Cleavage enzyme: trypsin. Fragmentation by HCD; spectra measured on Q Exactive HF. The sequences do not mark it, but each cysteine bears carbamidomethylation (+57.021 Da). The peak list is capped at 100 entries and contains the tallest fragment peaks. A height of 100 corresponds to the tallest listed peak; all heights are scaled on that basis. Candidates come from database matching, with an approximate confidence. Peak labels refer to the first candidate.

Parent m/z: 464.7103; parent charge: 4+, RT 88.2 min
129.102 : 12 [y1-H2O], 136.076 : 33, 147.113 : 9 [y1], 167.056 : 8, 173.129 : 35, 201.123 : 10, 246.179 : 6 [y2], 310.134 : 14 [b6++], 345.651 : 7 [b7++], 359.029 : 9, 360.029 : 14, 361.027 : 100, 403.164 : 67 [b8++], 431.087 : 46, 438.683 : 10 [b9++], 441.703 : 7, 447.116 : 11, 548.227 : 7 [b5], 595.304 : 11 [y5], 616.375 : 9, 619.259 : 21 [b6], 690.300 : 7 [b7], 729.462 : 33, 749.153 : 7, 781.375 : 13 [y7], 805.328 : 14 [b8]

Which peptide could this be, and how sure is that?
HHASDAADAAQDAFDSVK
Chance of being right: 99%

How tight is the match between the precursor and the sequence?
-0.6 ppm, based on a calculated m/z of 464.7106.

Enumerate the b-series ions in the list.
b5, b6, b7, b8 and b9.